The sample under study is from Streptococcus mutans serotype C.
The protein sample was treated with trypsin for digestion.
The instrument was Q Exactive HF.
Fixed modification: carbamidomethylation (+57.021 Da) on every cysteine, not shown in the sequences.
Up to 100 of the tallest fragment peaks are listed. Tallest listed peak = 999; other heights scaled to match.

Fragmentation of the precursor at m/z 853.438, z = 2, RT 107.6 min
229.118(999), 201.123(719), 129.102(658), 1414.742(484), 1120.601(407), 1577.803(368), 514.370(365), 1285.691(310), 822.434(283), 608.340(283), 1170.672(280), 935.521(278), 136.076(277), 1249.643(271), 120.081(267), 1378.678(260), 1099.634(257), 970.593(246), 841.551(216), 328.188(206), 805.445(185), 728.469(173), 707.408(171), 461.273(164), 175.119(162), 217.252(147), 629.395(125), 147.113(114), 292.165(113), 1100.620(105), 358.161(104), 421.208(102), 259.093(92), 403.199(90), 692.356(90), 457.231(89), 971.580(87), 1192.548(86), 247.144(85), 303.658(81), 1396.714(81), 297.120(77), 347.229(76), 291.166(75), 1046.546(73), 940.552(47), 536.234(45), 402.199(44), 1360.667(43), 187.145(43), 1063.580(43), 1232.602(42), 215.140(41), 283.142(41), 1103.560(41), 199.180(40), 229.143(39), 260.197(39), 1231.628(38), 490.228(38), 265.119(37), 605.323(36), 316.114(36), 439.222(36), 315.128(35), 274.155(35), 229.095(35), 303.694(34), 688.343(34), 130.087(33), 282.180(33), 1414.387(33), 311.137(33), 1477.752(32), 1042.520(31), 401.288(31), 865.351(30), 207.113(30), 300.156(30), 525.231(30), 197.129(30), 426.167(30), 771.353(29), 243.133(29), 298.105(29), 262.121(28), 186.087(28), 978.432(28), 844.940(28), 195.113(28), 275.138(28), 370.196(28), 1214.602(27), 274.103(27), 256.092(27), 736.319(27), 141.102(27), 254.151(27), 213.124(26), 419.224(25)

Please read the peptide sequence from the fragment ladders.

Since the precursor at m/z 853.438 has charge 2+, its neutral mass is 1704.861 Da.

The y ladder begins at 19.018 (water plus a proton) and is read from the C-terminus:
y1 147.113: +128.095 = K
y2 260.197: +113.084 = L/I
y3 347.229: +87.032 = S
y4 461.273: +114.044 = N
y5 608.340: +147.067 = F
y6 707.408: +99.068 = V
y7 822.434: +115.026 = D
y8 935.521: +113.087 = L/I
y9 1063.580: +128.059 = Q
y10 1120.601: +57.021 = G
y11 1249.643: +129.042 = E
y12 1378.678: +129.035 = E
y13 1477.752: +99.074 = V
From: last y ion; to: whole peptide (MH+); difference: 228.12 = tentatively D + L/I, or E + V, order unknown

With a proton (1.007) as the starting point, the b ladder from the N-terminus reads:
b2 229.118: +228.111 = tentatively D + L/I, or E + V, or M + P, order unknown
b3 328.188: +99.070 = V
b4 457.231: +129.043 = E
b 771.353: +314.122 = tentatively Q + W, order unknown

Sequence with mass gaps: [228.111 Da]VEEGQLDVFNSLK. Any L could be I.

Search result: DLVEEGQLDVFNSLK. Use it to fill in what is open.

The gap of 228.111 is DL, calculated 228.111.
Peptide mass: 1704.857 Da (calculated).

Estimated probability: 99%
Peak identities: 120.081: imm F, 129.102: y1-H2O, 130.087: y1-NH3, 147.113: y1, 186.087: int. GQ, 201.123: a2, 229.118: b2, 247.144: int. VF, 259.093: int. EE, 260.197: y2, 262.121: int. FN, 297.120: int. EGQ-H2O, 298.105: int. EEG-H2O, 315.128: int. EGQ, 316.114: int. EEG, 328.188: b3, 347.229: y3, 358.161: int. VEE, 439.222: b4-H2O, 457.231: b4, 461.273: y4, 608.340: y5, 707.408: y6, 771.353: b7, 822.434: y7, 935.521: y8, 1046.546: y9-NH3, 1063.580: y9, 1120.601: y10, 1231.628: y11-H2O, 1249.643: y11, 1360.667: y12-H2O, 1378.678: y12, 1477.752: y13